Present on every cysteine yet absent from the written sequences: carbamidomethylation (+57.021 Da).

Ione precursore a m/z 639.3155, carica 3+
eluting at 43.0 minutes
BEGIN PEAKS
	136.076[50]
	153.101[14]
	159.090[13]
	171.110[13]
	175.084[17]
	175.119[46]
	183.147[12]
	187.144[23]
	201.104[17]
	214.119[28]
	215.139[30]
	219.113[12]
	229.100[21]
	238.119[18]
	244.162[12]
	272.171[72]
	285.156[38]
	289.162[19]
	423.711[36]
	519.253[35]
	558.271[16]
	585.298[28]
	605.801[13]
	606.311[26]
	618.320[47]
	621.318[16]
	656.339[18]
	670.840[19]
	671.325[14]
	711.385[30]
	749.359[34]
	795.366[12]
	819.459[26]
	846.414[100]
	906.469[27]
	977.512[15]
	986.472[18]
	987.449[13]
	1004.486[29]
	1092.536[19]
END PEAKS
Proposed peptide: VNALCPGTVGTPMVTENR
Chance of being right: 99%
Alternative assignments: none
Modifications: only the fixed ones; Elemental formula: C79H134N24O27S2; Error: -2.3 ppm; Share of listed intensity explained: 49%; Cleavages seen: 10 of 17; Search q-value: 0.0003; Source protein: Carveol dehydrogenase ((+)-trans-carveol dehydrogenase) (CDH) (FRAAL3298, Q0RKL5); Residues: 194-211; Protein's organism: Frankia alni; Precursor neutral mass: 1914.925 Da; Residues whose order the peaks leave open: V1-N2, L4-C5, P6-V9, G10-T11, T15-E16
Marked peaks: 175.119 (y1 +R), 289.162 (y2 +N), 519.253 (y4 +TE), 618.320 (y5 +V), 749.359 (y6 +M), 846.414 (y7 +P), 423.711 (y7++), 1004.486 (y9 +GT), 214.119 (b2 +VN), 285.156 (b3 +A), 558.271 (b5 +LC), 986.472 (y9-H2O), 987.449 (y9-NH3), 670.840 (y13-H2O++), 671.325 (y13-NH3++), 229.100 (int. PM)

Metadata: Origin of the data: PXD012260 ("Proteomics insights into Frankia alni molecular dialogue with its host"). The analysed material came from Frankia alni ACN14a. Proteomic profiling of the nitrogen-fixing actinobacterium Frankia alni ACN14a to define proteins involved in its molecular dialogue with its actinorhizal plant host. Experimental condition: strain: ACN14a. Digested with trypsin. The instrument used was Q Exactive.